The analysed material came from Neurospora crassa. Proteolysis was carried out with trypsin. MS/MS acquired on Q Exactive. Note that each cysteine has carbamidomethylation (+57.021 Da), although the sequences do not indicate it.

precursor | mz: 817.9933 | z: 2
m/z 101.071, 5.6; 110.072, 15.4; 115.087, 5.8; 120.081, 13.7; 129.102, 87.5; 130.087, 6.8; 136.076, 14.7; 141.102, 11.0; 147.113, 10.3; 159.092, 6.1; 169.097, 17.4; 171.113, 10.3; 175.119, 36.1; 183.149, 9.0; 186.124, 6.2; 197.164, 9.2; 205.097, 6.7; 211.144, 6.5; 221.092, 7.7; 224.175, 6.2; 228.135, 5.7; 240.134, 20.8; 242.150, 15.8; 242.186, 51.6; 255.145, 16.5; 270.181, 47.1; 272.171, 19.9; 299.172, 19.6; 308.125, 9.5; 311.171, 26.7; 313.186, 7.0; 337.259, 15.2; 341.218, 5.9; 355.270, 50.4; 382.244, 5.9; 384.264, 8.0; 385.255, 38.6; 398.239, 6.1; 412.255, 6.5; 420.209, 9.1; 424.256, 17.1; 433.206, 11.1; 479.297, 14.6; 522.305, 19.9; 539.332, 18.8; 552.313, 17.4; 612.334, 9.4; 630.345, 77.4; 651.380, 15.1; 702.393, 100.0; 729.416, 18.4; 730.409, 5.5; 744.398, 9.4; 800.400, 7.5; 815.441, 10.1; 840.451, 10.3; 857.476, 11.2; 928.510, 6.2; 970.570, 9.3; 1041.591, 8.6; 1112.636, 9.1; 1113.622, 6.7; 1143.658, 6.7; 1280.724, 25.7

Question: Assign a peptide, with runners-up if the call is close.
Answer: LKIPAAAIQVPIGSEK
Match probability: 99%

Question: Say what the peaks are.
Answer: 147.113 (y(1) +K), 420.209 (y(4) +GSE), 630.345 (y(6) +PI), 729.416 (y(7) +V), 857.476 (y(8) +Q), 970.570 (y(9) +I), 1041.591 (y(10) +A), 1112.636 (y(11) +A), 1280.724 (y(13) +PA), 242.186 (b(2) +LK), 355.270 (b(3) +I), 129.102 (y(1)-H2O), 130.087 (y(1)-NH3), 612.334 (y(6)-H2O), 840.451 (y(8)-NH3), 224.175 (b(2)-H2O), 337.259 (b(3)-H2O), 240.134 (internal PAA), 311.171 (internal PAAA), 313.186 (internal AIQ), 341.218 (internal IQV), 412.255 (internal AIQV), 424.256 (internal PAAAI), 552.313 (internal PAAAIQ), 101.071 (Imm-Q)